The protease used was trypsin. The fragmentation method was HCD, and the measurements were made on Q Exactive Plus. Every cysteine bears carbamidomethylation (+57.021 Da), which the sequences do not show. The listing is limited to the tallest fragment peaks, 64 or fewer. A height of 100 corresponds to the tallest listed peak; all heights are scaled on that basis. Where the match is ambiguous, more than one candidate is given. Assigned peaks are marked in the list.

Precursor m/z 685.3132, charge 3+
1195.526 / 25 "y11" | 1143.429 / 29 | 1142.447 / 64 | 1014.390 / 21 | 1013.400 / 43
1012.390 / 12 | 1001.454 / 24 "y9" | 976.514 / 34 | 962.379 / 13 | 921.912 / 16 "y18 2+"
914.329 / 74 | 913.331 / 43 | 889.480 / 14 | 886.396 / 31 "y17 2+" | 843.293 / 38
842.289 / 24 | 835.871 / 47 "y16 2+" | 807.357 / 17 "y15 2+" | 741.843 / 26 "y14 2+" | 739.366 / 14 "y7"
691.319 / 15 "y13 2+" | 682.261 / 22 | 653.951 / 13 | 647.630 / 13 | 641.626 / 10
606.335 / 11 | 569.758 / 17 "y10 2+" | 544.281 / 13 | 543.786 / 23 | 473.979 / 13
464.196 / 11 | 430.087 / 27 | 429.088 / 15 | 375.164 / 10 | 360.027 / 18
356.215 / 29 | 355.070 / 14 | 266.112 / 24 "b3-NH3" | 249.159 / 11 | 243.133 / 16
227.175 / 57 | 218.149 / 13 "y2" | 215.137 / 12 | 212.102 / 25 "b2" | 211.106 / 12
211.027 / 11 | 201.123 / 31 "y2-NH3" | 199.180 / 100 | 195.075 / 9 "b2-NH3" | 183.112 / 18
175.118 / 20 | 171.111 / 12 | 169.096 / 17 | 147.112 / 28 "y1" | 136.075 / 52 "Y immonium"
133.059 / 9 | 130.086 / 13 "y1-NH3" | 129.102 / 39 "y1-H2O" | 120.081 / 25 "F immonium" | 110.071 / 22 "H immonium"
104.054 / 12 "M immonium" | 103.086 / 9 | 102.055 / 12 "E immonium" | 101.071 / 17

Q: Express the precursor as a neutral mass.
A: 2052.918 Da, found by subtracting 1.00728 from the m/z and multiplying the difference by 3.

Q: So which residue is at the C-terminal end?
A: K, that is, lysine.

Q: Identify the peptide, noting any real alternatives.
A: NPATGMTSVGHFDSAEYAAK (confidence 99%)

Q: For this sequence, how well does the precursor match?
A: The calculated m/z is 685.3143, so the error is -1.6 ppm.

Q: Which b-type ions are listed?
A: b2.

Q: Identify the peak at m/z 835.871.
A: Ion y16 2+ is the peak at m/z 835.871: the last 16 residues (GMTSVGHFDSAEYAAK), charge 2+.

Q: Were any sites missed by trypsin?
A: No site was missed.